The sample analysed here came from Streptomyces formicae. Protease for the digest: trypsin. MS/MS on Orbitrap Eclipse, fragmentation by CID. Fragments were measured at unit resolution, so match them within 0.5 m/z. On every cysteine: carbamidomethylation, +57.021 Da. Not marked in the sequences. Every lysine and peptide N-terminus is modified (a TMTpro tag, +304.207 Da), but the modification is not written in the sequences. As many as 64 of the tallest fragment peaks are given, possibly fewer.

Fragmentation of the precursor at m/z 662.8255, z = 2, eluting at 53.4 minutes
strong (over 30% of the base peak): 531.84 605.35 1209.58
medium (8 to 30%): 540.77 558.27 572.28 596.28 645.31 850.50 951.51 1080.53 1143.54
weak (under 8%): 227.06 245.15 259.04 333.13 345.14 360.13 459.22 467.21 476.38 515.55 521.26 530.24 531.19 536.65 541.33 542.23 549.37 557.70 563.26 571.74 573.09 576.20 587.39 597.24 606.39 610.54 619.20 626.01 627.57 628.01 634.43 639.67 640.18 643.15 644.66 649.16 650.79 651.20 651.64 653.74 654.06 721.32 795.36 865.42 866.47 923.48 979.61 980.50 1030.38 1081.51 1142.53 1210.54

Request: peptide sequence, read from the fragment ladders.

The neutral mass of the precursor (m/z 662.8255, 2+) is 1323.636 Da.

Stepping through the b ions from the N-terminus, beginning from a proton (1.007):
b 634.43: +633.42 = an unresolved gap
b 721.32: +86.89 = S
b 850.50: +129.18 = E
b 951.51: +101.01 = T
b 1080.53: +129.02 = E
b 1209.58: +129.05 = E
The whole peptide (MH+ - H2O) lies 97.05 above the last b ion, matching P

Sequence with mass gaps: [633.42]SETEEP.

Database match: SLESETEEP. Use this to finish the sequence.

[+304.2071]-SLE weighs 633.366, for the gap of 633.42.
The peptide's calculated mass is 1323.637 Da.

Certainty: high, 99%
Annotated peaks: 1209.58 -> b8, 1080.53 -> b7, 850.50 -> b5, 951.51 -> b6, 1210.54 -> b8 iso1, 227.06 -> y2-H2O, 634.43 -> b3, 923.48 -> a6, 721.32 -> b4, 245.15 -> y2, 1081.51 -> b7 iso1